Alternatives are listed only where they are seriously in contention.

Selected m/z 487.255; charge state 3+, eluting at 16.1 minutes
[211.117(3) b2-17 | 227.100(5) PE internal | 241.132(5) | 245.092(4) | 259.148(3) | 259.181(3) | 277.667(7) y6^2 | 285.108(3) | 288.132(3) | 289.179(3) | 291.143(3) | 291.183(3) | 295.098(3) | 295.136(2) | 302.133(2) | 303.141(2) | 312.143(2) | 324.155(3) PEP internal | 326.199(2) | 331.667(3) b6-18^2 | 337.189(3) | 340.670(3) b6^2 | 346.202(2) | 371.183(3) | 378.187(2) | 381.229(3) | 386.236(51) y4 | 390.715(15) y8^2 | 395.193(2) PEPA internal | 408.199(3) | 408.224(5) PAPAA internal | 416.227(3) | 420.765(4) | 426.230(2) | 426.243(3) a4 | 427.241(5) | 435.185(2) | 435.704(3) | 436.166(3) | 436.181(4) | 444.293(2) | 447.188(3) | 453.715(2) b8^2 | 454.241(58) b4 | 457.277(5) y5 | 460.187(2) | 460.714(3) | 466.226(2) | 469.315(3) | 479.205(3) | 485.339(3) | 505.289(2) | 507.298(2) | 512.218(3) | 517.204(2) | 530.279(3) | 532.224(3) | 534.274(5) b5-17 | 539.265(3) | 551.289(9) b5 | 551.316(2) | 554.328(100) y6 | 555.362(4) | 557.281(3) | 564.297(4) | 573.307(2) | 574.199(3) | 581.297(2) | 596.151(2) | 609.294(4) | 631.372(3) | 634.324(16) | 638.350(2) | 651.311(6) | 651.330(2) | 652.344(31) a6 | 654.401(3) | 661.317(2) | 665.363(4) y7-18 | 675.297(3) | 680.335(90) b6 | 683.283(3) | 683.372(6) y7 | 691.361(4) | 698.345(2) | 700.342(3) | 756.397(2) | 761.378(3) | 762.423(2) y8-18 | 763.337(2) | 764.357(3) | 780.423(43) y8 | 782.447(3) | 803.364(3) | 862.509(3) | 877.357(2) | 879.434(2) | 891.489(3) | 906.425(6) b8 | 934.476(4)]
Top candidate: ARPEPEPEPAPAAK 99%
Modified residues: none
Calculated monoisotopic mass: 1458.7467 Da
Cleavages seen: 7 of 13
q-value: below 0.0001
Protein match: DNA translocase FtsK (ftsK, Q9A262)
Organism: Caulobacter vibrioides

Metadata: Source species: Caulobacter vibrioides NA1000. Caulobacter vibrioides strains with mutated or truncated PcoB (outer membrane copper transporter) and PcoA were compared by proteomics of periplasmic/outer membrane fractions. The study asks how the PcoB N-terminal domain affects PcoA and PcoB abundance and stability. Sample details: strain: NA1000; medium: PYE. Cleaved with trypsin. Instrument used: timsTOF Pro.